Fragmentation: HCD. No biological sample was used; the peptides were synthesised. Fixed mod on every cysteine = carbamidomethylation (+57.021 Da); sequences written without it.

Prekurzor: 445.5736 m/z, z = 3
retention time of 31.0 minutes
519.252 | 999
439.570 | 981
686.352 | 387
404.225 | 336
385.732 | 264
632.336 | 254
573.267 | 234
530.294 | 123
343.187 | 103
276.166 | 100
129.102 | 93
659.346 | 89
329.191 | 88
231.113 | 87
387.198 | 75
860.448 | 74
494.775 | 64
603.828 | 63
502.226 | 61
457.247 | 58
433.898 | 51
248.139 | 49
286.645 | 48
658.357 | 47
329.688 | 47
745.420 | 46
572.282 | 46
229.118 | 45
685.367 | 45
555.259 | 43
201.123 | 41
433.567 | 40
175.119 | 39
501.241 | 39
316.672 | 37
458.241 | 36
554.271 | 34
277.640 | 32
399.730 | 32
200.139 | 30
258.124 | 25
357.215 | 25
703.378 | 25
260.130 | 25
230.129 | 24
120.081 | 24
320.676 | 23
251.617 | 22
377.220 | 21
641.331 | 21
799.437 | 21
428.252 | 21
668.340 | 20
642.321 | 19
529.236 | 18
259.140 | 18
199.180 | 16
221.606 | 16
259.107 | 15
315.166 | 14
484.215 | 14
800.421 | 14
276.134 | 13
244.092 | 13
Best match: QFAKDLLDQTR
ID confidence: 99%
PTMs: none; Calculated monoisotopic mass: 1333.6990 Da; Error: -0.0 ppm; Explained intensity: 80%; Order not fixed by the main ion series: none
Annotation: Imm-F at 120.08 | y1 at 175.12 | internal-AK at 200.14 | internal-DL-28 at 201.12 | internal-DL at 229.12 | internal-DQ at 244.09 | a2 at 248.14 | y4-17^2+ at 251.62 | b2-18 at 258.12 | b2-17 at 259.11 | y2-17 at 259.14 | y4^2+ at 260.13 | b2 at 276.13 | y2 at 276.17 | b5-18^2+ at 286.65 | internal-AKD at 315.17 | y5^2+ at 316.67 | b6-18^2+ at 343.19 | internal-KDL at 357.22 | y3-17 at 387.20 | b7-18^2+ at 399.73 | y3 at 404.23 | internal-AKDL at 428.25 | p-18^3+ at 439.57 | b4-17 at 458.24 | y8^2+ at 494.78 | y4-18 at 501.24 | y4-17 at 502.23 | y4 at 519.25 | y9^2+ at 530.29 | b5-18 at 572.28 | b5-17 at 573.27 | y10^2+ at 603.83 | y5 at 632.34 | b6-18 at 685.37 | b6-17 at 686.35 | b6 at 703.38 | y6 at 745.42 | b7-17 at 799.44 | y7 at 860.45